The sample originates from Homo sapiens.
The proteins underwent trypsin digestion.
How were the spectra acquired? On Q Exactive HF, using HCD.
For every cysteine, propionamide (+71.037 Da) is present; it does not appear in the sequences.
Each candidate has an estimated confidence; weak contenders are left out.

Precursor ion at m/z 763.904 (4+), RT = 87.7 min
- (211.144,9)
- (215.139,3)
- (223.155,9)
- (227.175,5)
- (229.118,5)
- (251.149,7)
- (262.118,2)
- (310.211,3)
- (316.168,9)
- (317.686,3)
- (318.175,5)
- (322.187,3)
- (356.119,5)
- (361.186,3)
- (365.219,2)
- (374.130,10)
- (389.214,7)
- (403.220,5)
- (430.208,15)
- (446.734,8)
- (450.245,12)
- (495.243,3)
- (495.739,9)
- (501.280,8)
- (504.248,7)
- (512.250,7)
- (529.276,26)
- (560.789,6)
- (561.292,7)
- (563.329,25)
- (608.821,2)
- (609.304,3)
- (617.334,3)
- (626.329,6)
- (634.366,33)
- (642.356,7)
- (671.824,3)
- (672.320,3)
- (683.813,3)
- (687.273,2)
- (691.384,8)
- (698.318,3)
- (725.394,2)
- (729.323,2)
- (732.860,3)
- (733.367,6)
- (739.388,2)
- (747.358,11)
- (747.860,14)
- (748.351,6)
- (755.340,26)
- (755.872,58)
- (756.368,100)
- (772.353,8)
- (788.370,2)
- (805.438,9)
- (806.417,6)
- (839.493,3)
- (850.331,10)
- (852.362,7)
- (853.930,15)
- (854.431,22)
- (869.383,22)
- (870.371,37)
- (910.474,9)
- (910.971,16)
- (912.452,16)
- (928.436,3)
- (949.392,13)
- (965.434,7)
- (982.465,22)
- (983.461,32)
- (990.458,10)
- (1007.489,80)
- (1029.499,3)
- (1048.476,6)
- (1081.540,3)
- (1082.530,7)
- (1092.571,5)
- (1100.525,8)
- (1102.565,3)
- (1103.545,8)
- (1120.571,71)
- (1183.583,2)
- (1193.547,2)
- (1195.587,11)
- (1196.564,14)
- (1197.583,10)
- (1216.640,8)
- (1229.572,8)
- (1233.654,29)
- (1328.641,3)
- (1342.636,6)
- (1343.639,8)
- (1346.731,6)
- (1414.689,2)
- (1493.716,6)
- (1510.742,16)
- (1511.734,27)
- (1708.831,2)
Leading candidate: HIAQLAGNSDLILPVPAFNVINGGS(+27.99)HAGNK (0.85)
Modifications: formylation on S25
Formula: C135H214N40O41
Matched intensity: 77%
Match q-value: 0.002
Protein: Gamma-enolase (ENO2, P09104)
Residues: 133-162
Organism: Homo sapiens
Precursor neutral mass: 3051.587 Da
Order taken from the database: H1-I2, P14-V15, P16-A17, G24-H26, G28-K30
Fragment annotation: 211.14 -> int. LP | 223.16 -> a2 | 227.18 -> int. LI | 229.12 -> int. DL | 251.15 -> b2 | 262.12 -> int. FN | 310.21 -> int. LPV | 317.69 -> b6^2+ | 318.18 -> y3 | 322.19 -> b3 | 361.19 -> y11^3+ | 365.22 -> int. PVPA | 374.13 -> int. GNSD | 389.21 -> y4 | 403.22 -> b8^2+ | 430.21 -> int. PAFN | 446.73 -> b9^2+ | 450.25 -> b4 | 495.24 -> b10-H2O^2+ | 495.74 -> b10-NH3^2+ | 504.25 -> b10^2+ | 529.28 -> int. PAFNV | 560.79 -> b11^2+ | 561.29 -> b11^2+ iso1 | 563.33 -> b5 | 608.82 -> b12-NH3^2+ | 617.33 -> b12^2+ | 626.33 -> int. PVPAFN | 634.37 -> b6 | 642.36 -> int. PAFNVI | 671.82 -> y13^2+ | 672.32 -> y13^2+ iso1 | 691.38 -> b7 | 698.32 -> y7 | 747.36 -> y15-NH3^2+ | 747.86 -> y15-NH3^2+ iso1 | 755.34 -> y8 | 755.87 -> y15^2+ | 756.37 -> y15^2+ iso1 | 805.44 -> b8 | 852.36 -> y9-NH3 | 853.93 -> y17^2+ | 854.43 -> y17^2+ iso1 | 869.38 -> y9 | 910.47 -> y18^2+ | 910.97 -> y18^2+ iso1 | 965.43 -> y10-NH3 | 982.47 -> y10 | 990.46 -> b10-NH3 | 1007.49 -> b10 | 1081.54 -> y11 | 1092.57 -> a11 | 1102.57 -> b11-H2O | 1103.55 -> b11-NH3 | 1120.57 -> b11 | 1195.59 -> y12 | 1216.64 -> b12-NH3 | 1233.65 -> b12 | 1342.64 -> y13 | 1343.64 -> y13 iso1 | 1346.73 -> b13 | 1493.72 -> y15-NH3 | 1510.74 -> y15 | 1511.73 -> y15 iso1